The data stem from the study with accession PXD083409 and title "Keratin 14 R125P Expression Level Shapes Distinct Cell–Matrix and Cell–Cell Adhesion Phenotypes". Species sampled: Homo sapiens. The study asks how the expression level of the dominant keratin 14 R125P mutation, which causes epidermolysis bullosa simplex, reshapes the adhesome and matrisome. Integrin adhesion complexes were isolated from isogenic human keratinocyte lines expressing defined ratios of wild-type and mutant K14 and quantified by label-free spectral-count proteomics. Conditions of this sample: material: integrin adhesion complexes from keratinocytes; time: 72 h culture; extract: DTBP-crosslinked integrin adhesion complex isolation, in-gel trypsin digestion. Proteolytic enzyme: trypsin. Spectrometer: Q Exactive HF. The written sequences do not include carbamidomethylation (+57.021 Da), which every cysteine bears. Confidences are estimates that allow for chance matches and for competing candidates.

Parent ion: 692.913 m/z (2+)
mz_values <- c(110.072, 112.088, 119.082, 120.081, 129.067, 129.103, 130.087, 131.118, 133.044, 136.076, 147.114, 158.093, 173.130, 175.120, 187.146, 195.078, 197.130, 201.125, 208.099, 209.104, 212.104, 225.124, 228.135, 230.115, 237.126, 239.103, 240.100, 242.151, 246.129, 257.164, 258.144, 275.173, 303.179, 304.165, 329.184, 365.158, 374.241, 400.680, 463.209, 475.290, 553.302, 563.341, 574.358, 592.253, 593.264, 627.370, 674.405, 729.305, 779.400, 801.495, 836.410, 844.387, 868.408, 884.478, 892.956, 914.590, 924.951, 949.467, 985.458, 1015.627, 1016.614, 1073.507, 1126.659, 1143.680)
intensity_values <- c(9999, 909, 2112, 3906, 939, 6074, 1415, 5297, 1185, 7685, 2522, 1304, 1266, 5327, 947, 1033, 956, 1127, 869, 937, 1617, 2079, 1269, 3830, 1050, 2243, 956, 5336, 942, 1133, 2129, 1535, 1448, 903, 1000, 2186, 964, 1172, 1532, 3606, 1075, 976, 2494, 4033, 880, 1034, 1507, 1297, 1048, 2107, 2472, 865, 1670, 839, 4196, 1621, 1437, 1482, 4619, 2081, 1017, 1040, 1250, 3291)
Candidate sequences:
1. LQQTLNIVTVQK [confident]
Modifications: none
Explained intensity: 28%
Cleavages seen: 7 of 11
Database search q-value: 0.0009
From protein: Laminin subunit alpha-3 (LAMA3, Q16787)
Location: 2248-2259
Organism: Homo sapiens
Measured neutral mass: 1383.811 Da
Peak assignments:
- 129.103: y1-H2O
- 130.087: y1-NH3
- 147.114: y1
- 225.124: b2-NH3
- 242.151: b2
- 257.164: y2-H2O
- 258.144: y2-NH3
- 275.173: y2
- 329.184: internal TLN
- 374.241: y3
- 475.290: y4
- 563.341: y10-H2O++
- 574.358: y5
- 627.370: y11-H2O++
- 1015.627: y9
- 1126.659: y10-NH3
- 1143.680: y10